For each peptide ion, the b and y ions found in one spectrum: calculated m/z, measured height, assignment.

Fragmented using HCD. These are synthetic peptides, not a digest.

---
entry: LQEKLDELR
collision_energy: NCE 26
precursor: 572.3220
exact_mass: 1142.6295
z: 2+
msms:
  - mz: 175.119
    RelativeIntensity: 11
    assignment: "y1"
  - mz: 242.150
    RelativeIntensity: 58
    assignment: "b2"
  - mz: 288.203
    RelativeIntensity: 47
    assignment: "y2"
  - mz: 371.193
    RelativeIntensity: 19
    assignment: "b3"
  - mz: 387.229
    RelativeIntensity: 3
    assignment: "y6 2+"
  - mz: 417.246
    RelativeIntensity: 20
    assignment: "y3"
  - mz: 451.751
    RelativeIntensity: 14
    assignment: "y7 2+"
  - mz: 499.287
    RelativeIntensity: 5
    assignment: "b4"
  - mz: 515.780
    RelativeIntensity: 33
    assignment: "y8 2+"
  - mz: 532.273
    RelativeIntensity: 25
    assignment: "y4"
  - mz: 612.372
    RelativeIntensity: 8
    assignment: "b5"
  - mz: 645.357
    RelativeIntensity: 46
    assignment: "y5"
  - mz: 727.398
    RelativeIntensity: 13
    assignment: "b6"
  - mz: 773.452
    RelativeIntensity: 37
    assignment: "y6"
  - mz: 856.441
    RelativeIntensity: 22
    assignment: "b7"
  - mz: 902.494
    RelativeIntensity: 100
    assignment: "y7"
  - mz: 969.525
    RelativeIntensity: 3
    assignment: "b8"
  - mz: 1030.553
    RelativeIntensity: 3
    assignment: "y8"

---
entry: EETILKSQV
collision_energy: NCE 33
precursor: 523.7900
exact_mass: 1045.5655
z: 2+
msms:
  - mz: 118.086
    RelativeIntensity: 21
    assignment: "y1"
  - mz: 246.145
    RelativeIntensity: 8
    assignment: "y2"
  - mz: 259.092
    RelativeIntensity: 34
    assignment: "b2"
  - mz: 333.177
    RelativeIntensity: 21
    assignment: "y3"
  - mz: 360.140
    RelativeIntensity: 14
    assignment: "b3"
  - mz: 461.272
    RelativeIntensity: 69
    assignment: "y4"
  - mz: 473.224
    RelativeIntensity: 3
    assignment: "b4"
  - mz: 574.356
    RelativeIntensity: 100
    assignment: "y5"
  - mz: 586.308
    RelativeIntensity: 2
    assignment: "b5"
  - mz: 687.440
    RelativeIntensity: 19
    assignment: "y6"
  - mz: 788.488
    RelativeIntensity: 22
    assignment: "y7"
  - mz: 917.530
    RelativeIntensity: 4
    assignment: "y8"
  - mz: 929.494
    RelativeIntensity: 2
    assignment: "b8"

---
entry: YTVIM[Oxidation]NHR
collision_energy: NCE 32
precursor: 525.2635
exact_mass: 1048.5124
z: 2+
msms:
  - mz: 175.119
    RelativeIntensity: 21
    assignment: "y1"
  - mz: 265.118
    RelativeIntensity: 53
    assignment: "b2"
  - mz: 287.132
    RelativeIntensity: 5
    assignment: "y4 2+"
  - mz: 312.178
    RelativeIntensity: 13
    assignment: "y2"
  - mz: 343.674
    RelativeIntensity: 34
    assignment: "y5 2+"
  - mz: 364.187
    RelativeIntensity: 9
    assignment: "b3"
  - mz: 393.208
    RelativeIntensity: 55
    assignment: "y6 2+"
  - mz: 426.221
    RelativeIntensity: 25
    assignment: "y3"
  - mz: 443.732
    RelativeIntensity: 48
    assignment: "y7 2+"
  - mz: 477.271
    RelativeIntensity: 3
    assignment: "b4"
  - mz: 573.256
    RelativeIntensity: 65
    assignment: "y4"
  - mz: 686.340
    RelativeIntensity: 100
    assignment: "y5"
  - mz: 785.409
    RelativeIntensity: 84
    assignment: "y6"
  - mz: 875.408
    RelativeIntensity: 1
    assignment: "b7"
  - mz: 886.456
    RelativeIntensity: 26
    assignment: "y7"

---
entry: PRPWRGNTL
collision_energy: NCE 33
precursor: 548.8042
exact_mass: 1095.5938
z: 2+
msms:
  - mz: 132.102
    RelativeIntensity: 42
    assignment: "y1"
  - mz: 233.150
    RelativeIntensity: 32
    assignment: "y2"
  - mz: 254.161
    RelativeIntensity: 16
    assignment: "b2"
  - mz: 347.201
    RelativeIntensity: 34
    assignment: "b5 2+"
  - mz: 375.712
    RelativeIntensity: 16
    assignment: "b6 2+"
  - mz: 422.227
    RelativeIntensity: 18
    assignment: "y7 2+"
  - mz: 432.733
    RelativeIntensity: 18
    assignment: "b7 2+"
  - mz: 483.257
    RelativeIntensity: 42
    assignment: "b8 2+"
  - mz: 537.293
    RelativeIntensity: 37
    assignment: "b4"
  - mz: 746.394
    RelativeIntensity: 18
    assignment: "y6"
  - mz: 843.447
    RelativeIntensity: 100
    assignment: "y7"

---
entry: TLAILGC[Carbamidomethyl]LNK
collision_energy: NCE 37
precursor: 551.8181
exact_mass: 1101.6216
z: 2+
msms:
  - mz: 147.113
    RelativeIntensity: 5
    assignment: "y1"
  - mz: 215.139
    RelativeIntensity: 100
    assignment: "b2"
  - mz: 261.156
    RelativeIntensity: 29
    assignment: "y2"
  - mz: 286.176
    RelativeIntensity: 60
    assignment: "b3"
  - mz: 374.240
    RelativeIntensity: 15
    assignment: "y3"
  - mz: 399.260
    RelativeIntensity: 7
    assignment: "b4"
  - mz: 534.270
    RelativeIntensity: 13
    assignment: "y4"
  - mz: 591.292
    RelativeIntensity: 55
    assignment: "y5"
  - mz: 704.376
    RelativeIntensity: 63
    assignment: "y6"
  - mz: 817.460
    RelativeIntensity: 25
    assignment: "y7"
  - mz: 888.497
    RelativeIntensity: 59
    assignment: "y8"

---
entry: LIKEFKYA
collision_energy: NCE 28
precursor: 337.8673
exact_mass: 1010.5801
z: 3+
msms:
  - mz: 227.175
    RelativeIntensity: 6
    assignment: "b2"
  - mz: 253.118
    RelativeIntensity: 38
    assignment: "y2"
  - mz: 381.213
    RelativeIntensity: 45
    assignment: "y3"
  - mz: 393.213
    RelativeIntensity: 100
    assignment: "y6 2+"
  - mz: 449.755
    RelativeIntensity: 39
    assignment: "y7 2+"
  - mz: 484.313
    RelativeIntensity: 3
    assignment: "b4"
  - mz: 528.282
    RelativeIntensity: 32
    assignment: "y4"
  - mz: 657.324
    RelativeIntensity: 63
    assignment: "y5"
  - mz: 785.419
    RelativeIntensity: 57
    assignment: "y6"

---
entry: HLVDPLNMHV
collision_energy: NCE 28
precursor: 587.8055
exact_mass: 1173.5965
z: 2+
msms:
  - mz: 118.086
    RelativeIntensity: 2
    assignment: "y1"
  - mz: 251.150
    RelativeIntensity: 100
    assignment: "b2"
  - mz: 255.145
    RelativeIntensity: 39
    assignment: "y2"
  - mz: 338.195
    RelativeIntensity: 2
    assignment: "b6 2+"
  - mz: 350.219
    RelativeIntensity: 15
    assignment: "b3"
  - mz: 386.186
    RelativeIntensity: 9
    assignment: "y3"
  - mz: 465.246
    RelativeIntensity: 46
    assignment: "b4"
  - mz: 500.229
    RelativeIntensity: 7
    assignment: "y4"
  - mz: 529.266
    RelativeIntensity: 27
    assignment: "b9 2+"
  - mz: 675.382
    RelativeIntensity: 3
    assignment: "b6"
  - mz: 710.365
    RelativeIntensity: 84
    assignment: "y6"
  - mz: 789.425
    RelativeIntensity: 15
    assignment: "b7"
  - mz: 825.392
    RelativeIntensity: 25
    assignment: "y7"
  - mz: 920.466
    RelativeIntensity: 49
    assignment: "b8"
  - mz: 924.461
    RelativeIntensity: 79
    assignment: "y8"
  - mz: 1037.545
    RelativeIntensity: 24
    assignment: "y9"

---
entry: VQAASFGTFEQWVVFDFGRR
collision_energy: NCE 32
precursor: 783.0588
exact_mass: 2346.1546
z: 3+
msms:
  - mz: 175.119
    RelativeIntensity: 10
    assignment: "y1"
  - mz: 228.134
    RelativeIntensity: 49
    assignment: "b2"
  - mz: 268.159
    RelativeIntensity: 3
    assignment: "y4 2+"
  - mz: 299.171
    RelativeIntensity: 23
    assignment: "b3"
  - mz: 370.208
    RelativeIntensity: 4
    assignment: "b4"
  - mz: 535.310
    RelativeIntensity: 25
    assignment: "y4"
  - mz: 650.337
    RelativeIntensity: 1
    assignment: "y5"
  - mz: 655.344
    RelativeIntensity: 5
    assignment: "y10 2+"
  - mz: 719.865
    RelativeIntensity: 1
    assignment: "y11 2+"
  - mz: 793.399
    RelativeIntensity: 6
    assignment: "y12 2+"
  - mz: 843.923
    RelativeIntensity: 5
    assignment: "y13 2+"
  - mz: 872.434
    RelativeIntensity: 37
    assignment: "y14 2+"
  - mz: 945.968
    RelativeIntensity: 22
    assignment: "y15 2+"
  - mz: 989.484
    RelativeIntensity: 40
    assignment: "y16 2+"
  - mz: 1025.002
    RelativeIntensity: 35
    assignment: "y17 2+"
  - mz: 1060.521
    RelativeIntensity: 100
    assignment: "y18 2+"
  - mz: 1124.550
    RelativeIntensity: 1
    assignment: "y19 2+"

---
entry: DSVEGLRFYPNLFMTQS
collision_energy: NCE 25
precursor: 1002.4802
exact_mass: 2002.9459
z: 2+
msms:
  - mz: 234.108
    RelativeIntensity: 28
    assignment: "y2"
  - mz: 335.156
    RelativeIntensity: 34
    assignment: "y3"
  - mz: 431.177
    RelativeIntensity: 5
    assignment: "b4"
  - mz: 466.197
    RelativeIntensity: 21
    assignment: "y4"
  - mz: 613.265
    RelativeIntensity: 13
    assignment: "y5"
  - mz: 639.809
    RelativeIntensity: 16
    assignment: "b11 2+"
  - mz: 696.351
    RelativeIntensity: 60
    assignment: "b12 2+"
  - mz: 726.349
    RelativeIntensity: 4
    assignment: "y6"
  - mz: 757.384
    RelativeIntensity: 10
    assignment: "b7"
  - mz: 769.886
    RelativeIntensity: 57
    assignment: "b13 2+"
  - mz: 835.406
    RelativeIntensity: 20
    assignment: "b14 2+"
  - mz: 851.917
    RelativeIntensity: 5
    assignment: "y14 2+"
  - mz: 885.930
    RelativeIntensity: 27
    assignment: "b15 2+"
  - mz: 904.452
    RelativeIntensity: 14
    assignment: "b8"
  - mz: 937.445
    RelativeIntensity: 44
    assignment: "y8"
  - mz: 949.959
    RelativeIntensity: 13
    assignment: "b16 2+"
  - mz: 1067.516
    RelativeIntensity: 100
    assignment: "b9"
  - mz: 1278.611
    RelativeIntensity: 16
    assignment: "b11"
  - mz: 1391.695
    RelativeIntensity: 33
    assignment: "b12"
  - mz: 1403.678
    RelativeIntensity: 5
    assignment: "y11"
  - mz: 1538.764
    RelativeIntensity: 13
    assignment: "b13"

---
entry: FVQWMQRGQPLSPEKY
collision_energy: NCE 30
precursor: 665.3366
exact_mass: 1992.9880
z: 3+
msms:
  - mz: 182.081
    RelativeIntensity: 12
    assignment: "y1"
  - mz: 247.144
    RelativeIntensity: 58
    assignment: "b2"
  - mz: 268.639
    RelativeIntensity: 2
    assignment: "y4 2+"
  - mz: 310.176
    RelativeIntensity: 42
    assignment: "y2"
  - mz: 312.155
    RelativeIntensity: 1
    assignment: "y5 2+"
  - mz: 375.203
    RelativeIntensity: 46
    assignment: "b3"
  - mz: 417.224
    RelativeIntensity: 21
    assignment: "y7 2+"
  - mz: 439.219
    RelativeIntensity: 5
    assignment: "y3"
  - mz: 488.745
    RelativeIntensity: 2
    assignment: "b7 2+"
  - mz: 517.255
    RelativeIntensity: 3
    assignment: "b8 2+"
  - mz: 536.271
    RelativeIntensity: 62
    assignment: "y4"
  - mz: 561.282
    RelativeIntensity: 6
    assignment: "b4"
  - mz: 581.285
    RelativeIntensity: 6
    assignment: "b9 2+"
  - mz: 587.814
    RelativeIntensity: 9
    assignment: "y10 2+"
  - mz: 623.304
    RelativeIntensity: 37
    assignment: "y5"
  - mz: 629.811
    RelativeIntensity: 2
    assignment: "b10 2+"
  - mz: 651.844
    RelativeIntensity: 22
    assignment: "y11 2+"
  - mz: 686.353
    RelativeIntensity: 1
    assignment: "b11 2+"
  - mz: 717.364
    RelativeIntensity: 50
    assignment: "y12 2+"
  - mz: 736.388
    RelativeIntensity: 6
    assignment: "y6"
  - mz: 810.404
    RelativeIntensity: 95
    assignment: "y13 2+"
  - mz: 833.440
    RelativeIntensity: 51
    assignment: "y7"
  - mz: 874.433
    RelativeIntensity: 100
    assignment: "y14 2+"
  - mz: 923.967
    RelativeIntensity: 11
    assignment: "y15 2+"
  - mz: 976.482
    RelativeIntensity: 2
    assignment: "b7"
  - mz: 1018.520
    RelativeIntensity: 4
    assignment: "y9"
  - mz: 1033.504
    RelativeIntensity: 2
    assignment: "b8"
  - mz: 1161.562
    RelativeIntensity: 13
    assignment: "b9"
  - mz: 1433.721
    RelativeIntensity: 2
    assignment: "y12"